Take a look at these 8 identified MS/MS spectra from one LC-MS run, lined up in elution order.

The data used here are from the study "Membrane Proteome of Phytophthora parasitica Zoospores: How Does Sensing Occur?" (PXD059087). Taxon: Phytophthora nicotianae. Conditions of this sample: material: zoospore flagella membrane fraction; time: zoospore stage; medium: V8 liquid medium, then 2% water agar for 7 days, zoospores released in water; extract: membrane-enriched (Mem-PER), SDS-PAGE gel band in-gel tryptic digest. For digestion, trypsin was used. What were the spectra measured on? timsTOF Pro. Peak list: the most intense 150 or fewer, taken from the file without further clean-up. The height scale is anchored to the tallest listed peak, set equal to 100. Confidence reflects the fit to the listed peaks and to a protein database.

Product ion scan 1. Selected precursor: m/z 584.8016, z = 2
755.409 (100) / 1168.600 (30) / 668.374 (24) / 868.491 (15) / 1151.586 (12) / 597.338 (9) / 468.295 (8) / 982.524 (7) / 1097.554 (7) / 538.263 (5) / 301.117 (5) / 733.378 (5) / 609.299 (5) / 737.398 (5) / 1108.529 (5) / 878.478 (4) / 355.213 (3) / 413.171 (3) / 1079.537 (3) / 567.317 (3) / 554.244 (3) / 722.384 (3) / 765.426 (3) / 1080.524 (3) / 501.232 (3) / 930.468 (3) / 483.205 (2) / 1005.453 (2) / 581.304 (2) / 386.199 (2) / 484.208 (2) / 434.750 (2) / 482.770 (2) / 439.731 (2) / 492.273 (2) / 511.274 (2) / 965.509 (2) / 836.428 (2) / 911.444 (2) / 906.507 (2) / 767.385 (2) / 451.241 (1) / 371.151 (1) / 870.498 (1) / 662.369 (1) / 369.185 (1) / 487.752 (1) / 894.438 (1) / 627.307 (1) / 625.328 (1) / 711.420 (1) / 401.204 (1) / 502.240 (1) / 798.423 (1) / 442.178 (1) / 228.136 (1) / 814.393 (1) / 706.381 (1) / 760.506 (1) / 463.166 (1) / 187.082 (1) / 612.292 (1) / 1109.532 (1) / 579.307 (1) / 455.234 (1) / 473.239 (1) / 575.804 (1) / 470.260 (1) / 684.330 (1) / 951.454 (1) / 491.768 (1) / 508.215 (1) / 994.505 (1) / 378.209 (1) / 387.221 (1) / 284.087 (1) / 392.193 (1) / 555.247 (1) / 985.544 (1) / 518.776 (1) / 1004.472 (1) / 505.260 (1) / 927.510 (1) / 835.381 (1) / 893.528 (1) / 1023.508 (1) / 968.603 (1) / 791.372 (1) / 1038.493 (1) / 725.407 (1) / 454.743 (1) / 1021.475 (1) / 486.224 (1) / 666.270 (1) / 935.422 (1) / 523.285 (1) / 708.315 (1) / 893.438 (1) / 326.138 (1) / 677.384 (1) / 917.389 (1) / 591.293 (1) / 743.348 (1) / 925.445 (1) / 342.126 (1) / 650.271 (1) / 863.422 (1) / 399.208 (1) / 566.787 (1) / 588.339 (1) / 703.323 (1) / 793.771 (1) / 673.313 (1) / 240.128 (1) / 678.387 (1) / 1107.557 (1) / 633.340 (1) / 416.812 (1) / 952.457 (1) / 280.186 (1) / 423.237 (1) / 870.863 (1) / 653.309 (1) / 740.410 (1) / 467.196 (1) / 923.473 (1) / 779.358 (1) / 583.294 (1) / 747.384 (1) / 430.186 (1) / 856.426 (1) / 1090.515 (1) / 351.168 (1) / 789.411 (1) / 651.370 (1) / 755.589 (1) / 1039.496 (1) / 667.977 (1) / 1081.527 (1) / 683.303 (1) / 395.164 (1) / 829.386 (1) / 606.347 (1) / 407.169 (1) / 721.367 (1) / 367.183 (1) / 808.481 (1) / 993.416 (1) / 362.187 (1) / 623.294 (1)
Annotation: y(3) (355.21); y(4) (468.30); y(5) (597.34); y(6) (668.37); y(7) (755.41); y(7) 2+ (378.21); y(8) (868.49); y(8) 2+ (434.75); y(9) (982.52); y(9) 2+ (491.77); y(10) (1097.55); b(3) (301.12); b(5) (501.23); b(8) (814.39); b(9) (951.45); y(7)-H2O (737.40); y(9)-NH3 (965.51); y(9)-H2O 2+ (482.77); y(10)-NH3 (1080.52); b(3)-NH3 (284.09); b(7)-H2O (683.30); b(10)-H2O (1004.47); a(5) (473.24); parent-H2O 2+ (575.80); parent (1168.60); internal NL (228.14); internal LSAE (401.20); b(5) iso1 (502.24); b(9) iso1 (952.46); y(10)-NH3 iso1 (1081.53)
Candidate: ADNLSAEIHAK
P(correct): 0.99
Modified residues: none
Theoretical neutral mass: 1167.5884 Da
Backbone bonds with an ion: 9 of 10

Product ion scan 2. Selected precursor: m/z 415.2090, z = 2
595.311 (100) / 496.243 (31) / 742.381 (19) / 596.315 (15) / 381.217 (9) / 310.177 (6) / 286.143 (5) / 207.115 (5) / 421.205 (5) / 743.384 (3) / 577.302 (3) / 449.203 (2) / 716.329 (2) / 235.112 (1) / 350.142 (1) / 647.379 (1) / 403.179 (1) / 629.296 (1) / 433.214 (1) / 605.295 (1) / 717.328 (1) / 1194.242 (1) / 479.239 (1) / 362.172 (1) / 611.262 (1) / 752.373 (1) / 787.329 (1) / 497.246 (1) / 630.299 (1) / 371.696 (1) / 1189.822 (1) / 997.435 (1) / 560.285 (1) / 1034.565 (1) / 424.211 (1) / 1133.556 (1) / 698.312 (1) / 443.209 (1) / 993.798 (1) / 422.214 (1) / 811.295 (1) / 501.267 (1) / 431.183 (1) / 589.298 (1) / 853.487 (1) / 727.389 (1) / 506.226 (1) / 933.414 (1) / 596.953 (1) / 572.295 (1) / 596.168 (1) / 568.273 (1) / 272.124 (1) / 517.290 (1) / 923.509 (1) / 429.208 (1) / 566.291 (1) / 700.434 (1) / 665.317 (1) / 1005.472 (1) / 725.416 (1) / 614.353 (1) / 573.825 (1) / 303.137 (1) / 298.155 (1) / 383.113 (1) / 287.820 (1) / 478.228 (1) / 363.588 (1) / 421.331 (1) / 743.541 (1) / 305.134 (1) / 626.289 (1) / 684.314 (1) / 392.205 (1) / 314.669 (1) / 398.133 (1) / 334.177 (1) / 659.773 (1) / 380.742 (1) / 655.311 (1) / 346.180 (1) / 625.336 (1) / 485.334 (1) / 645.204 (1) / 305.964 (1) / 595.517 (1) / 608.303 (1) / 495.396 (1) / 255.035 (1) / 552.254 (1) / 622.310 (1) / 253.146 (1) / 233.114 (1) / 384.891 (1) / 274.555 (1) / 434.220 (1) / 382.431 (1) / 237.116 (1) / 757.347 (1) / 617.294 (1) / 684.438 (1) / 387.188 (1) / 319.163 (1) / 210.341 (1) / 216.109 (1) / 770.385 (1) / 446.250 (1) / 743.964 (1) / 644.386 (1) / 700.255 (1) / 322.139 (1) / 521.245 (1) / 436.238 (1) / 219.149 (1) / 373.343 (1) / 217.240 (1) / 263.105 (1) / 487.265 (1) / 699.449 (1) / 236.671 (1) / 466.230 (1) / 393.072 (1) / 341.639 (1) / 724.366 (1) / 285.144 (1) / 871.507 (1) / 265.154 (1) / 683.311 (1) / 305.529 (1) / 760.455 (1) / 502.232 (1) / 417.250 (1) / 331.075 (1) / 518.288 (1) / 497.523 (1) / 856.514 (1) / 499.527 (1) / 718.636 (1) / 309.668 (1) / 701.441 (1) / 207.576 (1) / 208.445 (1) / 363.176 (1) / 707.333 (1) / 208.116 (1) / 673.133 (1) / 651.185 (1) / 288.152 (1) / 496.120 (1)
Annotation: y(2) (310.18); y(3) (381.22); y(4) (496.24); y(5) (595.31); y(5) 2+ (298.16); y(6) (742.38); y(6) 2+ (371.70); b(2) (235.11); b(3) (334.18); b(4) (449.20); b(6) (683.31); y(4)-H2O (478.23); y(5)-H2O (577.30); y(6)-H2O (724.37); b(5)-H2O (502.23); a(2) (207.12); a(6) (655.31); internal VDA (286.14); internal FVD (362.17); internal FVDA (433.21); a(2) iso1 (208.12); internal FVD iso1 (363.18); internal FVDA iso1 (434.22); y(4) iso1 (497.25); y(5) iso1 (596.32); y(6) iso1 (743.38)
Candidate: SFVDAYK
P(correct): 0.99
Modified residues: none
Theoretical neutral mass: 828.4018 Da
Backbone bonds with an ion: 6 of 6

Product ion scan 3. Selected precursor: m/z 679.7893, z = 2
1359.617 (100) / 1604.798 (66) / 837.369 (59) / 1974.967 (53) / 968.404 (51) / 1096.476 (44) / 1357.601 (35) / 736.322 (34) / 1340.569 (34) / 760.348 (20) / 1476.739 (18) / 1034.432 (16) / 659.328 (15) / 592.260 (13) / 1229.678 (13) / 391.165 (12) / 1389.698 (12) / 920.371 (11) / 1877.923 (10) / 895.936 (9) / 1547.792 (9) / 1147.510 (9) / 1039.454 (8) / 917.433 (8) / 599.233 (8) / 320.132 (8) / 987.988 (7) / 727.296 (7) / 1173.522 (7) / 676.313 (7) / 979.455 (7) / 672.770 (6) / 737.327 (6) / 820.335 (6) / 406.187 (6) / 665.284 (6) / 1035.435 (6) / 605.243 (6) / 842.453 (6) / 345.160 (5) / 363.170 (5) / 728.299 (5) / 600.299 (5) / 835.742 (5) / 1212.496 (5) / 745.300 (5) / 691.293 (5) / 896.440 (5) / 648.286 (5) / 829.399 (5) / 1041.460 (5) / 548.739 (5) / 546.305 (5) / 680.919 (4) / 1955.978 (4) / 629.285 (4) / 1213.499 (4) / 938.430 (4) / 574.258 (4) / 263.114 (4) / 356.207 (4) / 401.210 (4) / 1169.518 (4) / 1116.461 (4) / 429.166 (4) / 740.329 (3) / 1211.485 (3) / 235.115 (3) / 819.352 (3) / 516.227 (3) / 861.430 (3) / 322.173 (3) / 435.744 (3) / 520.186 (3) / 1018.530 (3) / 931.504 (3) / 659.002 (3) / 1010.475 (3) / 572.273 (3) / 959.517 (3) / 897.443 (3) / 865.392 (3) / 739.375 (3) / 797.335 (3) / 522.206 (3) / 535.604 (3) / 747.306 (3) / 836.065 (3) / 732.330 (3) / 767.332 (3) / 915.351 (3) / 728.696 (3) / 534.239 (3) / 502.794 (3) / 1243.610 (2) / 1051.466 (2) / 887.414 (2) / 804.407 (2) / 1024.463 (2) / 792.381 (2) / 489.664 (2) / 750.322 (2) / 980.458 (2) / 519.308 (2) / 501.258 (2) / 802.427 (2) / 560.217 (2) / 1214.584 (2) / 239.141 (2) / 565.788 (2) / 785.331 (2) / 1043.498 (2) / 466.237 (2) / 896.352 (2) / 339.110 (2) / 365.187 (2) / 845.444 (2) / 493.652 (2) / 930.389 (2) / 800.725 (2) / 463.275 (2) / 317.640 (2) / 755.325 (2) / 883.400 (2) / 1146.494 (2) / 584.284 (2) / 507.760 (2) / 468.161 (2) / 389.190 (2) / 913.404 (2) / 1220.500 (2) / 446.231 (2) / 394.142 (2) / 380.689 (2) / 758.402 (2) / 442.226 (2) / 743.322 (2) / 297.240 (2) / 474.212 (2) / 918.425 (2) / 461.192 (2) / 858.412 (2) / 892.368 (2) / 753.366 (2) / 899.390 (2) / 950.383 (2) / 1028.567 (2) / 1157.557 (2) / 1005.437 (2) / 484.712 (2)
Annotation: y(4) (534.24); y(5) (665.28); y(6) (736.32); y(7) (837.37); y(8) (968.40); y(8) 2+ (484.71); y(9) (1039.45); y(10) (1096.48); y(10) 2+ (548.74); y(11) (1211.49); b(3) (320.13); b(4) (391.17); b(5) (522.21); y(4)-H2O (516.23); y(7)-H2O (819.35); y(7)-NH3 (820.34); y(8)-H2O (950.38); b(6)-H2O (605.24); a(4) (363.17); y(6) iso1 (737.33)
Candidate: FDGAMTAMEEEK
P(correct): 0.99
Modified residues: none
Theoretical neutral mass: 1357.5530 Da
Backbone bonds with an ion: 8 of 11

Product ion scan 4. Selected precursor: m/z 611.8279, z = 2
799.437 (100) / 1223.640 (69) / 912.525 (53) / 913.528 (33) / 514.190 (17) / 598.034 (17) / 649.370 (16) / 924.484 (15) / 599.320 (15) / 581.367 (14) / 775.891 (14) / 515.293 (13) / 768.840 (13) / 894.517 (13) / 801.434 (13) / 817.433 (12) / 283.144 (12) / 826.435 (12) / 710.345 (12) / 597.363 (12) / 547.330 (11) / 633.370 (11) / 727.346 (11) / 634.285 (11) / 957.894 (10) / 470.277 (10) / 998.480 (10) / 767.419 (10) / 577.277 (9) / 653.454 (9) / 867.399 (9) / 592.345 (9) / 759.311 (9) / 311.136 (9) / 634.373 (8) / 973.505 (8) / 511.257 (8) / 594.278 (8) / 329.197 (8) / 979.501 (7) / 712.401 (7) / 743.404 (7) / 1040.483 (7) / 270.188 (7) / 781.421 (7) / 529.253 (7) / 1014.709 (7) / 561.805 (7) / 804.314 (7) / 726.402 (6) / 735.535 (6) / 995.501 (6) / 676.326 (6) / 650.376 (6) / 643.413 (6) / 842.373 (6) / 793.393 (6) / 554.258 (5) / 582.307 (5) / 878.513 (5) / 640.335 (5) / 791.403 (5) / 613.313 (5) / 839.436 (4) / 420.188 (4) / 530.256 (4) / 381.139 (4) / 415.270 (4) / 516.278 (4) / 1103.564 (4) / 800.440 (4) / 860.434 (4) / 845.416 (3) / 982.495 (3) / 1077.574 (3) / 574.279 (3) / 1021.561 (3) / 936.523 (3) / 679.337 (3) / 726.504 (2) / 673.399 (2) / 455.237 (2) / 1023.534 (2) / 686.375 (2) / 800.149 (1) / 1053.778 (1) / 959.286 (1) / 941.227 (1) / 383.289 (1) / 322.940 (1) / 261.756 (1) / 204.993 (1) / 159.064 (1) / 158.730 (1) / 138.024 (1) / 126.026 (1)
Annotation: y(4) (470.28); y(5) (599.32); y(6) (712.40); y(7) (799.44); y(8) (912.53); b(2) (311.14); b(4) (511.26); y(7)-H2O (781.42); y(8)-H2O (894.52); a(2) (283.14); y(7) iso1 (800.44); y(8) iso1 (913.53)
Candidate: FYISIESVHK
P(correct): 0.99
Modified residues: none
Theoretical neutral mass: 1221.6394 Da
Backbone bonds with an ion: 5 of 9

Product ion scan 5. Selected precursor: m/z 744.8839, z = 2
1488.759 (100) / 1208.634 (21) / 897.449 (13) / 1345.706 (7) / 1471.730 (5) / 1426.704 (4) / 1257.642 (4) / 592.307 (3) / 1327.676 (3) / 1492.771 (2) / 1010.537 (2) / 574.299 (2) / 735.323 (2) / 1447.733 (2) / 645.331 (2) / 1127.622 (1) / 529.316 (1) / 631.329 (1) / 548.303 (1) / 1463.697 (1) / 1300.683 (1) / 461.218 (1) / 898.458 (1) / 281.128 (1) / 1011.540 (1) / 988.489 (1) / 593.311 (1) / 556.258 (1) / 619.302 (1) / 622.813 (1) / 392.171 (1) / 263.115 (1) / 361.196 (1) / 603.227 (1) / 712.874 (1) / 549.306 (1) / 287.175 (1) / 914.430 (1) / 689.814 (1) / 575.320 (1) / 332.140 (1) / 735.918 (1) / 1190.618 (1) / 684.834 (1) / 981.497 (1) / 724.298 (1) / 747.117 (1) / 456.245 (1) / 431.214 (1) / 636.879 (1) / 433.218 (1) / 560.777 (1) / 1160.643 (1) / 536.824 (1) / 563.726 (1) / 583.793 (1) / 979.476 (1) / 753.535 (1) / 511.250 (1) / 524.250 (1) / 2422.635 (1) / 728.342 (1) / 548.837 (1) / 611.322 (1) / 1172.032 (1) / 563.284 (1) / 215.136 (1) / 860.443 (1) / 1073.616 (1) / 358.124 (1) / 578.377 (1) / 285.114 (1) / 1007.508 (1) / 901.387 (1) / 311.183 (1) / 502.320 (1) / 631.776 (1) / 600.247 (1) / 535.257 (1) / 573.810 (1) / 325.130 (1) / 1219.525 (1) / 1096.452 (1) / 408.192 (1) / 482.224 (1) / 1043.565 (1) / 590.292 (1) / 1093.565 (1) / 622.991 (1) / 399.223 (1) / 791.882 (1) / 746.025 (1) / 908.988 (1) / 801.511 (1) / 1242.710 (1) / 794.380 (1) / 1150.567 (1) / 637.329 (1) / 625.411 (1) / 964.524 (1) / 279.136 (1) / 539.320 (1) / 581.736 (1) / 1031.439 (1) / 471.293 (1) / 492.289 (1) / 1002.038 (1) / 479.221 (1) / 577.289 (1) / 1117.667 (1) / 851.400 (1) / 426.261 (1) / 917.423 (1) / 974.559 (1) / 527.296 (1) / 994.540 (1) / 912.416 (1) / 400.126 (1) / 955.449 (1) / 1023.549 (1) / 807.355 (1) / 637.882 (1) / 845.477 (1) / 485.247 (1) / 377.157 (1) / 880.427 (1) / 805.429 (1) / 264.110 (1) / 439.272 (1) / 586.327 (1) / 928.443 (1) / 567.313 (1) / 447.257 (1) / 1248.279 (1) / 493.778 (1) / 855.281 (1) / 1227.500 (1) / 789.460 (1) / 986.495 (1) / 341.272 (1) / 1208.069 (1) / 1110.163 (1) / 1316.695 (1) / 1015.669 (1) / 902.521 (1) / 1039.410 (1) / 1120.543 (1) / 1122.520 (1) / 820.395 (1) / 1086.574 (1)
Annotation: y(4) (524.25); y(7) (897.45); y(8) (1010.54); y(10) (1208.63); y(11) (1345.71); b(2) (281.13); b(4) (479.22); b(5) (592.31); y(7)-NH3 (880.43); y(9)-H2O (1093.57); y(10)-H2O (1190.62); y(11)-H2O (1327.68); b(2)-H2O (263.12); b(4)-H2O (461.22); b(5)-H2O (574.30); parent (1488.76); b(5) iso1 (593.31); y(7) iso1 (898.46); y(8) iso1 (1011.54)
Candidate: [Acetyl]-THPTIPLYGYER
P(correct): 0.90
Modified residues: acetylation on the N-terminus
Theoretical neutral mass: 1487.7409 Da
Backbone bonds with an ion: 5 of 11

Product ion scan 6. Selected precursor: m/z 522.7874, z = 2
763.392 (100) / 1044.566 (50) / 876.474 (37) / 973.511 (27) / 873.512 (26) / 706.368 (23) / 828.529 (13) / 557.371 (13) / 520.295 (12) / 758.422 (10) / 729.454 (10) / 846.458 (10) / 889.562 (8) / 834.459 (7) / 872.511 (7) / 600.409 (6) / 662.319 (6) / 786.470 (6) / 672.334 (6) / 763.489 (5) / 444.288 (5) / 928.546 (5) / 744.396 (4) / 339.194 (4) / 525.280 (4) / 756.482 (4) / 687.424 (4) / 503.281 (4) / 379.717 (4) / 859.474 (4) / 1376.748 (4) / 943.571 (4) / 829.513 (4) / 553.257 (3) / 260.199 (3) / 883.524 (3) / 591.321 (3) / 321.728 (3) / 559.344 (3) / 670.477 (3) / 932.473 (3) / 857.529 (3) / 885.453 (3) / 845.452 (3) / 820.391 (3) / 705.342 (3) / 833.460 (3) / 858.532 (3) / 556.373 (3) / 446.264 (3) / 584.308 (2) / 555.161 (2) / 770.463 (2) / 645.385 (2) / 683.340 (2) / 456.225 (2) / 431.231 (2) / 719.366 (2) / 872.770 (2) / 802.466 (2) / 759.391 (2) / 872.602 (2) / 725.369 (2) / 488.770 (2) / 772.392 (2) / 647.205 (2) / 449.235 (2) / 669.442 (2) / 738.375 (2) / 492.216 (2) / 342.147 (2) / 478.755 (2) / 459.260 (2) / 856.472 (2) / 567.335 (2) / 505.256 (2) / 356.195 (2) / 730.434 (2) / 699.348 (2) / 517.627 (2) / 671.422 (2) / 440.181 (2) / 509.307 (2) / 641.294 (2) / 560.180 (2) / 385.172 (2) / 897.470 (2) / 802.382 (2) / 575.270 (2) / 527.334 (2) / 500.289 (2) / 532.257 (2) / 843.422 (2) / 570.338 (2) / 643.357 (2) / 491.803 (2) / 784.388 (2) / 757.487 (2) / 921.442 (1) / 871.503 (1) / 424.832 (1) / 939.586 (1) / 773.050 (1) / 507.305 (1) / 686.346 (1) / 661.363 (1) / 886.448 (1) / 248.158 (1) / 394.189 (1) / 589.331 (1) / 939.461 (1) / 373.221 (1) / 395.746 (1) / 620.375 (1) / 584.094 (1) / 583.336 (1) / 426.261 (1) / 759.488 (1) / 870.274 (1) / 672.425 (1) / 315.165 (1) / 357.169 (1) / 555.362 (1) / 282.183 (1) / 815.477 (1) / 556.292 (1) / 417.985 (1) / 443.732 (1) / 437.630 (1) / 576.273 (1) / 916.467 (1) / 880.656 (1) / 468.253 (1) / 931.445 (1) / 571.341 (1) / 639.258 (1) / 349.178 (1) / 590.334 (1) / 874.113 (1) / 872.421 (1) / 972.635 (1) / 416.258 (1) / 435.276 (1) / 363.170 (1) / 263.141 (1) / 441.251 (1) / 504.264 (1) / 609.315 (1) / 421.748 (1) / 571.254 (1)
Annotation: y(3) (373.22); y(4) (520.30); y(5) (706.37); y(6) (763.39); y(7) (876.47); y(8) (973.51); b(3) (282.18); b(5) (525.28); y(3)-NH3 (356.20); y(8)-NH3 2+ (478.76); parent (1044.57); internal IGWF (504.26); internal WFTP (532.26)
Candidate: APIGWFTPR
P(correct): 0.99
Modified residues: none
Theoretical neutral mass: 1043.5553 Da
Backbone bonds with an ion: 6 of 8

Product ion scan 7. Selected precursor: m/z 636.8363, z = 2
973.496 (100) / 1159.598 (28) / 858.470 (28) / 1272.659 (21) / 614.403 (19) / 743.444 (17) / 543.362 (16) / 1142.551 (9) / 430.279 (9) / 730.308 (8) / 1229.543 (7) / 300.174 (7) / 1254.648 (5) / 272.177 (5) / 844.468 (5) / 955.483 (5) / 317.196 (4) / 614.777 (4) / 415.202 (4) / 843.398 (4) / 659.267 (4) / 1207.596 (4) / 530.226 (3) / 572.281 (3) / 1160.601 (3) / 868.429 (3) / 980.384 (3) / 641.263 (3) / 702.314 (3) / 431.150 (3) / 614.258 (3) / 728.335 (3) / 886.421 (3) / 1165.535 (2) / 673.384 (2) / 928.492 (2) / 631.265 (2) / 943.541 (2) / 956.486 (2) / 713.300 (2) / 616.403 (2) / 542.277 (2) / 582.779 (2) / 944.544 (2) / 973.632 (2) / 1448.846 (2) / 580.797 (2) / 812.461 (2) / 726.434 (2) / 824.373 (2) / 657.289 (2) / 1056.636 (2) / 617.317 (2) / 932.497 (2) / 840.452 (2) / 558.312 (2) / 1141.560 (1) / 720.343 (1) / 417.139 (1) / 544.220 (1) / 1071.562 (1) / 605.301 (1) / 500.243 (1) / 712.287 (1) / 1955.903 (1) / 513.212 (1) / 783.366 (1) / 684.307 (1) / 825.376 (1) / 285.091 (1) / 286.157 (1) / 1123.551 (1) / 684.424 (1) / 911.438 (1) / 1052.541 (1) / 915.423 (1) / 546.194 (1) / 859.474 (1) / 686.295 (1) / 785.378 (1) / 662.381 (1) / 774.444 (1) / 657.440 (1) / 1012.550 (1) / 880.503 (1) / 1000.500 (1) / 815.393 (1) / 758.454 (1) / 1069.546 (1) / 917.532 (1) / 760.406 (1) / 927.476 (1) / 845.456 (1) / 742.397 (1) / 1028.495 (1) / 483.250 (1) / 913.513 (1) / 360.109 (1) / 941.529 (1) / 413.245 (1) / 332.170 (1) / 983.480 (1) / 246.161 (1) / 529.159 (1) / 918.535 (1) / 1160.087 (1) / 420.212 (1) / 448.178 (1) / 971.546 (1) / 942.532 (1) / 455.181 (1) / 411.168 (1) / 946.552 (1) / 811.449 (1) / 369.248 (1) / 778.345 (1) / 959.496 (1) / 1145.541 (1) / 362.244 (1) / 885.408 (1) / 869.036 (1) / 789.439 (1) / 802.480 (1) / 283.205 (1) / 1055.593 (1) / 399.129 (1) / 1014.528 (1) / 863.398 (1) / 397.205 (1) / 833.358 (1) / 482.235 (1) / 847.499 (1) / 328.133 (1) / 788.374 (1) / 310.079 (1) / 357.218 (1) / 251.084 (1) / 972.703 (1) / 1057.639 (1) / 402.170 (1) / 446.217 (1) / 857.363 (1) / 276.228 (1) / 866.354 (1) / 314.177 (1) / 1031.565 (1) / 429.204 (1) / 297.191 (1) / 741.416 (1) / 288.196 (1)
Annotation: y(2) (246.16); y(3) (317.20); y(4) (430.28); y(5) (543.36); y(6) (614.40); y(7) (743.44); y(8) (858.47); y(9) (973.50); y(10) (1159.60); b(2) (300.17); b(3) (415.20); b(4) (530.23); b(5) (659.27); b(6) (730.31); b(7) (843.40); y(4)-NH3 (413.25); y(8)-H2O (840.45); y(9)-H2O (955.48); y(10)-H2O (1141.56); y(10)-NH3 (1142.55); b(5)-H2O (641.26); b(6)-H2O (712.29); a(2) (272.18); a(6) (702.31); a(7) (815.39); parent (1272.66); internal AIIA (369.25); internal WDD (417.14); y(8) iso1 (859.47); y(9)-H2O iso1 (956.49); y(10) iso1 (1160.60)
Candidate: LWDDEAIIAAR
P(correct): 0.99
Modified residues: none
Theoretical neutral mass: 1271.6510 Da
Backbone bonds with an ion: 9 of 10

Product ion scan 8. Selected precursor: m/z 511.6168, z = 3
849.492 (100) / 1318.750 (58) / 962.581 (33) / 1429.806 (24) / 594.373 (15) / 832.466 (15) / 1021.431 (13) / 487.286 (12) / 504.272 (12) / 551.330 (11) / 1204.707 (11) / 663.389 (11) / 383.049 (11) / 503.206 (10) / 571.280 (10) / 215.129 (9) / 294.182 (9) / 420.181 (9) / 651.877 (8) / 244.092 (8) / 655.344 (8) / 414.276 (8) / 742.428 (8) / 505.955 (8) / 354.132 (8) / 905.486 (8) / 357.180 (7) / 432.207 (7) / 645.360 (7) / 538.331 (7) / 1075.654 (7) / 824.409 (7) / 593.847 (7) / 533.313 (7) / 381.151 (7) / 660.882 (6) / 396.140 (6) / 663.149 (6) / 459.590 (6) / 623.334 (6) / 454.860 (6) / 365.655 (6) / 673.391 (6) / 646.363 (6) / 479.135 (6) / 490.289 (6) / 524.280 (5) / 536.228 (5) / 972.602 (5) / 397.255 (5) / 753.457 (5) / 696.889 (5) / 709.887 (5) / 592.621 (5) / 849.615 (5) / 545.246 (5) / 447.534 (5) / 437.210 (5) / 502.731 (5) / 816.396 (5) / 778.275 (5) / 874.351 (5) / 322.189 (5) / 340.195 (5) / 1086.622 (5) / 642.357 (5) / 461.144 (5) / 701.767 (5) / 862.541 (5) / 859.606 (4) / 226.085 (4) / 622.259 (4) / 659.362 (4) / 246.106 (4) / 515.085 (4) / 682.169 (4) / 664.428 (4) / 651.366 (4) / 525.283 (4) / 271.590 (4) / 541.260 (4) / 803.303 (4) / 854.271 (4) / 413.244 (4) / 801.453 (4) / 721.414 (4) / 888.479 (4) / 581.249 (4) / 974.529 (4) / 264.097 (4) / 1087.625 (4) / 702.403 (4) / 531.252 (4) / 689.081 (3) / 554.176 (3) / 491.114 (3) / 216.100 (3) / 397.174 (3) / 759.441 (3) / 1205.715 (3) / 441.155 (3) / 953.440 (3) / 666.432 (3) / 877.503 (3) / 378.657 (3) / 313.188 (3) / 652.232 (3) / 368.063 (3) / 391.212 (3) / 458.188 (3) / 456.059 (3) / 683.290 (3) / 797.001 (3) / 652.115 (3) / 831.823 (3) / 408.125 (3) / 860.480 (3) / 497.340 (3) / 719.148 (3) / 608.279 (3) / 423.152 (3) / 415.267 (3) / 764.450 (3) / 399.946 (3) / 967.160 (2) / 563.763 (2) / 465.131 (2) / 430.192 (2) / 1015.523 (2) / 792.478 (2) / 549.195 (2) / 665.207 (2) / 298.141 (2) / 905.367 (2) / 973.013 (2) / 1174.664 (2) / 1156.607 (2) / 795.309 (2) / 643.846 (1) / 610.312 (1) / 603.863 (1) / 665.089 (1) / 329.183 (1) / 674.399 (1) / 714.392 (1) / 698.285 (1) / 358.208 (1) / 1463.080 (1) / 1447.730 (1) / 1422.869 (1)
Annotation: y(4) (414.28); y(5) (551.33); y(6) (664.43); y(7) (792.48); y(8) (849.49); y(9) (962.58); y(10) (1075.65); y(10) 2+ (538.33); y(11) (1204.71); y(12) (1318.75); b(4) (458.19); b(5) (571.28); y(8)-NH3 (832.47); y(11)-H2O 2+ (593.85); y(12)-NH3 2+ (651.37); b(4)-NH3 (441.16); a(4) (430.19); internal NEL (357.18); y(11) iso1 (1205.72)
Candidate: DVNELIGQLHPLGK
P(correct): 0.90
Modified residues: none
Theoretical neutral mass: 1531.8358 Da
Backbone bonds with an ion: 9 of 13